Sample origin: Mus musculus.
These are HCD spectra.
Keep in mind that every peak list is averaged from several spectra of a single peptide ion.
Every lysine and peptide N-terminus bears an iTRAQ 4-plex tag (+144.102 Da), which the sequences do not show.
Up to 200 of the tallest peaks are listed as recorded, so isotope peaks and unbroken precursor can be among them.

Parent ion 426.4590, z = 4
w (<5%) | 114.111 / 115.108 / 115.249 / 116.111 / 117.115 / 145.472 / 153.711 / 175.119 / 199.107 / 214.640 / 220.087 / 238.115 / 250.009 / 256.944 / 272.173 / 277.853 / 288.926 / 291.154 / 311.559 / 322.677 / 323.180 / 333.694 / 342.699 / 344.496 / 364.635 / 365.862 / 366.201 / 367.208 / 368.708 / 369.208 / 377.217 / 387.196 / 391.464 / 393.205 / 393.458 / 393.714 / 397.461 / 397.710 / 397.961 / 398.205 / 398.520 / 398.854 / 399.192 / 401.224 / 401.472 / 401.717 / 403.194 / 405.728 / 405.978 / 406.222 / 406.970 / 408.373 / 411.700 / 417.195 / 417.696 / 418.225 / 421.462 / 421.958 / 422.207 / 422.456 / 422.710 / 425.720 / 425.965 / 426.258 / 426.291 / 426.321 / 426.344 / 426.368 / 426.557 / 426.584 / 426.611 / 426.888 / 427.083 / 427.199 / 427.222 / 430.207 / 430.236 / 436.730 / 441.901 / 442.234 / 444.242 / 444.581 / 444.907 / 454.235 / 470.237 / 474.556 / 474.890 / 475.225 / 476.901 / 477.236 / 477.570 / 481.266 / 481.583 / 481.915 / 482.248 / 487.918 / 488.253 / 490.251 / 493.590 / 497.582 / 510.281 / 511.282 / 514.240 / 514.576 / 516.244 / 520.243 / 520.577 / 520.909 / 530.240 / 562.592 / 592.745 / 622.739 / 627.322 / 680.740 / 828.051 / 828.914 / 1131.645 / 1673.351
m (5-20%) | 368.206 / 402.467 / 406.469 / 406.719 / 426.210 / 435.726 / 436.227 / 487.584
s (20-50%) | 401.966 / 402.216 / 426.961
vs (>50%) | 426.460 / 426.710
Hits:
- HLDRS[Phospho]PESERPR	high
From protein: RNA-binding protein 15 (Rbm15, Q0VBL3) | Location: 651-662
Matched peaks:
precursor⁴⁺	426.460
precursor-H3PO4⁴⁺	401.966
precursor-H3PO4⁴⁺+i	402.216
y7²⁺	435.726
b5-H3PO4²⁺	368.206
precursor-H3PO4⁴⁺+2i	402.467
y7²⁺+i	436.227
precursor-NH3⁴⁺	422.207
b5-H3PO4²⁺+i	368.708
y9³⁺	398.520
precursor-H2O⁴⁺	421.958
y5²⁺	322.677
y2	272.173
precursor-NH3⁴⁺+i	422.456
b3	510.281
y9³⁺+i	398.854
y11³⁺	474.556
b5²⁺	417.195
y7²⁺+2i	436.730
y3²⁺	214.640
reporter ion	117.115
reporter ion	116.111
reporter ion	114.111
b4²⁺	333.694
y5²⁺+i	323.180
reporter ion	115.108
b5²⁺+i	417.696
b7²⁺	530.240
y1	175.119
y11³⁺+i	474.890
y9³⁺+2i	399.192
b5-H3PO4²⁺+2i	369.208
precursor-NH3⁴⁺+2i	422.710
y8-H3PO4²⁺	470.237
y5-NH3	627.322
y11³⁺+2i	475.225
b3+i	511.282
y6²⁺	387.196